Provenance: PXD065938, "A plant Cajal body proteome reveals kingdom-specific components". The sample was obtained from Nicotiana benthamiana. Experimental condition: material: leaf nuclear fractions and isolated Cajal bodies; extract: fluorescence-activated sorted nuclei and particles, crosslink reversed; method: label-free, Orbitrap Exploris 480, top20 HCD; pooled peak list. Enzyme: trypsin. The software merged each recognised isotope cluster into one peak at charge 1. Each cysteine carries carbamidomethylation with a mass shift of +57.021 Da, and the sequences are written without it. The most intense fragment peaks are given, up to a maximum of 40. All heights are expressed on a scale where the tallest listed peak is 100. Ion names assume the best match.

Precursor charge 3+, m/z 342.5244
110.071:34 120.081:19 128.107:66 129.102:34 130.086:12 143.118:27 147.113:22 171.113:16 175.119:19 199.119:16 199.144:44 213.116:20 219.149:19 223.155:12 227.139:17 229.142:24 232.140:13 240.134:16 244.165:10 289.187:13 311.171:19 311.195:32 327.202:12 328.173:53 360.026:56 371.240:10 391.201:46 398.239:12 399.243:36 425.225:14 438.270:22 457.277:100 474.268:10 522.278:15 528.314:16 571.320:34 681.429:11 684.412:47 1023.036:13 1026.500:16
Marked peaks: 129.102 -> y1-H2O | 130.086 -> y1-NH3 | 147.113 -> y1 | 213.116 -> b4++ | 327.202 -> y3-CH4SO | 328.173 -> b3 | 391.201 -> y3 | 425.225 -> b4 | 522.278 -> b5
Top hit: NRGPPLPM[+15.9949]K (prob. 99%)
Modifications: oxidation on M8
Chemical formula: C44H76N14O12S
Theoretical neutral mass: 1024.5488 Da
Mass error: +2.5 ppm
Bond coverage: 5 of 8
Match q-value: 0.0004
From protein: Protein FLX-like 1 (LOC107775813, A0A1S3YGA8)
Protein positions: 5-13
Order taken from the database: N1-G3, P7-M8